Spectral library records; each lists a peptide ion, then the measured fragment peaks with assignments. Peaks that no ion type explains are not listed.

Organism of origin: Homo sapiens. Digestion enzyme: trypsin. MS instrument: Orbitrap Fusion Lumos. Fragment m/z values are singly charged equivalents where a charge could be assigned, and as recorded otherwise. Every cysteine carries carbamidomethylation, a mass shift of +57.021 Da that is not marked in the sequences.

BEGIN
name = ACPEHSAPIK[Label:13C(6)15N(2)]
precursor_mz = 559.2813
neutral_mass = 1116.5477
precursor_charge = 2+
m/z | intensità (%) | assegnazione
:-: | :-: | :-:
110.071 | 4.0 | Imm-H
137.116 | 7.4 | y1-H2O
155.127 | 5.4 | y1
204.080 | 5.7 | a2
232.075 | 13.1 | b2
250.200 | 2.7 | y2-H2O
268.211 | 4.8 | y2
436.301 | 1.9 | y4
522.230 | 3.5 | internal PEHSA
523.335 | 3.9 | y5
523.761 | 3.5 | y9^2
660.392 | 4.1 | y6
886.488 | 100.0 | y8
1117.558 | 31.8 | prec
END
Chance of being right: 99%

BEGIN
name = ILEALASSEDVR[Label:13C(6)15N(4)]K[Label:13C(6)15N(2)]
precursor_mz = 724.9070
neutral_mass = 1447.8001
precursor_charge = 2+
m/z | intensità (%) | assegnazione
:-: | :-: | :-:
137.117 | 1.2 | y1-H2O
199.180 | 7.0 | a2
227.175 | 7.7 | b2
314.172 | 3.2 | internal LEA
356.218 | 3.1 | b3
420.305 | 2.5 | y3
427.256 | 9.2 | b4
512.346 | 2.1 | a5
540.341 | 1.9 | b5
547.300 | 1.8 | y10^2
602.821 | 1.4 | y11-H2O^2
751.410 | 5.8 | y6
838.440 | 16.1 | y7
909.477 | 25.3 | y8
1022.560 | 13.4 | y9
1093.598 | 7.8 | y10
1222.641 | 19.9 | y11
1335.723 | 5.5 | y12
1448.809 | 100.0 | prec
END
Chance of being right: 99%